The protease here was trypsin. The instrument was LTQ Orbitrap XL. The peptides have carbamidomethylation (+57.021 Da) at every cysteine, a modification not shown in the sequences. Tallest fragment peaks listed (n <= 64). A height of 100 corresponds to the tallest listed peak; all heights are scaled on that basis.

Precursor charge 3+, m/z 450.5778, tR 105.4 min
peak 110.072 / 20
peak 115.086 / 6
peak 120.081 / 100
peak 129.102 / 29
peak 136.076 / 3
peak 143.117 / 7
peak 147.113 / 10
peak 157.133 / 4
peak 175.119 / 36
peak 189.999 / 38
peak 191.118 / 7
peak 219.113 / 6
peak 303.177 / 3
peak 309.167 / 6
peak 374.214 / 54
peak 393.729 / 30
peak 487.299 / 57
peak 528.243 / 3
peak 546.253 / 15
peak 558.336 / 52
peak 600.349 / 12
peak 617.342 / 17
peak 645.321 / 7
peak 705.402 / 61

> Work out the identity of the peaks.
175.12 (y1 +R); 303.18 (y2 +Q); 374.21 (y3 +A); 487.30 (y4 +L); 558.34 (y5 +A); 705.40 (y6 +F); 546.25 (b5); 645.32 (b6 +V); 528.24 (b5-H2O); 191.12 (internal FA-CO); 219.11 (internal FA); 120.08 (F immonium)

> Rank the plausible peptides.
  SKENSVFALAQR | confident